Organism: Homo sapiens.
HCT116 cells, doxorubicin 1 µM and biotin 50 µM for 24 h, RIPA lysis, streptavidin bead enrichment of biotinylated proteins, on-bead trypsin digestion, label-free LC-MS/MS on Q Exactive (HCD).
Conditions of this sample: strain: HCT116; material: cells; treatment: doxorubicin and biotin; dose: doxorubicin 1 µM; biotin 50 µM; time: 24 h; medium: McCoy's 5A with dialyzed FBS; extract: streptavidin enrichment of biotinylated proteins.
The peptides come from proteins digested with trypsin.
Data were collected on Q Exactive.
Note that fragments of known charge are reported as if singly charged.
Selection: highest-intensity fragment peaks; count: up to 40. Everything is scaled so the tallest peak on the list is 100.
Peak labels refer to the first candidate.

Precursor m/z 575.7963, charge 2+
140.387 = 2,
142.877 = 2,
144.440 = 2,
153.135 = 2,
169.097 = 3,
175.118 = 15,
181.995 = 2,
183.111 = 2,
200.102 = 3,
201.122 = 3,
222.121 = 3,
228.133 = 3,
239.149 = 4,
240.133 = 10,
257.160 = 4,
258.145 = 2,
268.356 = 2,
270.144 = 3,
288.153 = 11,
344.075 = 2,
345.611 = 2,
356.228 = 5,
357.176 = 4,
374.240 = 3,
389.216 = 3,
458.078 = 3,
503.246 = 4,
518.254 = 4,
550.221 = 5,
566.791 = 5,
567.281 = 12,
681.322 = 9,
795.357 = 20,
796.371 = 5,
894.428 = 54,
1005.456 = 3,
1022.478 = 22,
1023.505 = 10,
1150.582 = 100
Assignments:
175.118	y1
389.216	y3
518.254	y4
681.322	y5
795.357	y6
894.428	y7
1022.478	y8
257.160	b2
356.228	b3
1005.456	y8-NH3
239.149	b2-H2O
240.133	b2-NH3
566.791	p-H2O++
567.281	p-NH3++
1150.582	p
228.133	QV internal
Best hit: KQVNYEVDR [0.99]
Modifications: none; Theoretical neutral mass: 1149.5778 Da; Backbone bonds with an ion: 7 of 8; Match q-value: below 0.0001; Taxon: Homo sapiens; Order not shown by the fragments: V7-D8